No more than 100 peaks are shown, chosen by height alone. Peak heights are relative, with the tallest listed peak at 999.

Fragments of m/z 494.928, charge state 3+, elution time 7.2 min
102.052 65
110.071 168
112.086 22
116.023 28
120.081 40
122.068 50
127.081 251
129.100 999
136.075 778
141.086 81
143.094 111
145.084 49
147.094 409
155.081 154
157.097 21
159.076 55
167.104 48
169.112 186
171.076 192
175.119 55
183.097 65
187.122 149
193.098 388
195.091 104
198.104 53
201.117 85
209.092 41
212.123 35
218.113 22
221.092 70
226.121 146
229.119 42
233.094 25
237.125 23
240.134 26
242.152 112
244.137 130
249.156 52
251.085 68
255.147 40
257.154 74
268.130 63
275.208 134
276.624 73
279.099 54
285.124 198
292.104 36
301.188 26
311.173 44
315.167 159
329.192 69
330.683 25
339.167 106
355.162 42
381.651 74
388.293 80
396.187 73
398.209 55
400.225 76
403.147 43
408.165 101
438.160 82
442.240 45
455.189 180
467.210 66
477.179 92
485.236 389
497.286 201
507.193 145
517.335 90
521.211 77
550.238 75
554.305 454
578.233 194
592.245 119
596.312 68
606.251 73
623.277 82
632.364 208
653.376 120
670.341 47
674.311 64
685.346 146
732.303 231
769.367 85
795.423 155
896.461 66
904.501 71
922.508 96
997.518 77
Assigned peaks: y2 +KK = 275.208, y3 +I = 388.293, y4 +E = 517.335, y5 +D = 632.364, y6 +Y = 795.423, y6^2 = 398.209, y7 +T = 896.461, y8 +T = 997.518, y11^2 +DKE = 685.346, b2 +LD = 229.119, b6-H2O = 670.341, immonium Y = 136.075
Proposed peptide: LDKETTYDEIKK
Match confidence: 0.99
Modifications: none | Chemical formula: C65H107N15O24 | Calculated mass: 1481.7613 Da | From protein: Glyceraldehyde-3-phosphate dehydrogenase (TDH3, A6ZUK2) | Residues: 247-258 | Order taken from the database: K3-E4

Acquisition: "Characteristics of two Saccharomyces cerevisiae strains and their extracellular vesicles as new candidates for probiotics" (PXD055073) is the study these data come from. The sample was prepared from Saccharomyces cerevisiae. Sample details: material: extracellular vesicles. The protein sample was treated with trypsin for digestion. MS instrument: Q Exactive.